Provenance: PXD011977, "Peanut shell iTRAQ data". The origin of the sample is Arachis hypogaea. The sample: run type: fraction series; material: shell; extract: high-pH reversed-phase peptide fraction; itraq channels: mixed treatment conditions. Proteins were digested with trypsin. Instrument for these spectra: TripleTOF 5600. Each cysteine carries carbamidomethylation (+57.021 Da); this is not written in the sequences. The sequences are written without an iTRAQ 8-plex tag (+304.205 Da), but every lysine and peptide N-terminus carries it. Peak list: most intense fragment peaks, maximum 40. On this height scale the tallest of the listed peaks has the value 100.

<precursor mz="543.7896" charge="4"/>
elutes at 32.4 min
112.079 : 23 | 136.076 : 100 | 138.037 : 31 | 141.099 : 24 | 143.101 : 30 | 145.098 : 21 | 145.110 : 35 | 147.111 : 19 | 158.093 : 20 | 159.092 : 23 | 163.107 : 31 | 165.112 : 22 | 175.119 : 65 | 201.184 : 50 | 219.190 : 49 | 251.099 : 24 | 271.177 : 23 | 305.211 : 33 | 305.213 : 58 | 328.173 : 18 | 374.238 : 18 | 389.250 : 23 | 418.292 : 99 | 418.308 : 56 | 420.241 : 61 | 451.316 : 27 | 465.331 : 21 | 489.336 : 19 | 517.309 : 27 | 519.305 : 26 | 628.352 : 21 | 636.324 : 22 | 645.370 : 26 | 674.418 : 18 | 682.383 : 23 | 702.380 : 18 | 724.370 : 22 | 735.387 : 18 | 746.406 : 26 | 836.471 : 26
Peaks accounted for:
* 175.119 = y1 +R
* 517.309 = y5
* 645.370 = y6 +Q
* 746.406 = y7 +T
* 418.292 = b1 +I
* 674.418 = b3 +QQ
* 158.093 = y1-NH3
* 271.177 = y2-NH3
* 628.352 = y6-NH3
* 136.076 = immonium Y
* 305.213 = tag ion
Rank 1: IQQANYFGSLTQASAIR, 0.90
Chemical formula: C89[13C]7H154N27[15N]O29
Monoisotopic mass: 2171.1642 Da
Mass error: -16.0 ppm
Matched intensity: 37%
Cleavages seen: 6 of 16
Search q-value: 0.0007
Precursor neutral mass: 2171.129 Da